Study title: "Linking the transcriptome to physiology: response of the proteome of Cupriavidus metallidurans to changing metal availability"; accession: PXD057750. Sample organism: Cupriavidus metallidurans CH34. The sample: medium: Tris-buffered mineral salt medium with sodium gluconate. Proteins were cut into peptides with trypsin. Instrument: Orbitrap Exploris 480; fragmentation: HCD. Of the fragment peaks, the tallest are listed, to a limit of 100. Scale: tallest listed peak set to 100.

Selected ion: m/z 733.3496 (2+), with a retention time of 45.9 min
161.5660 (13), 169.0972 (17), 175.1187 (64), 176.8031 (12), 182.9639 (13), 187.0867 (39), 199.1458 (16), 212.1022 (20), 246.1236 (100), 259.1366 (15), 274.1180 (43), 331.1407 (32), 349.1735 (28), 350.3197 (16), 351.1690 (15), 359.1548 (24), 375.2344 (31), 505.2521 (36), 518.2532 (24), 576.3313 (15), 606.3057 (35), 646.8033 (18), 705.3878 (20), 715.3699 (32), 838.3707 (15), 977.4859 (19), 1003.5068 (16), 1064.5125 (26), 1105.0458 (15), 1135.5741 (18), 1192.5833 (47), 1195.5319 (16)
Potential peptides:
  SWGASGTNVTGVSDK [99%]
Formula: C61H96N18O24
Calculated monoisotopic mass: 1464.6845 Da
Explained intensity: 50%
Cleavages seen: 8 of 14
Taxon: Cupriavidus metallidurans
Residues the ladder does not order: S1-W2, G6-N8, G11-V12, S13-K15
Annotation:
a2: 246.1236
b2: 274.1180
b3: 331.1407
y3: 349.1735
int. GVSD: 359.1548
y5: 505.2521
y6: 606.3057
y7: 705.3878
y10: 977.4859
y11: 1064.5125
y12: 1135.5741
y13: 1192.5833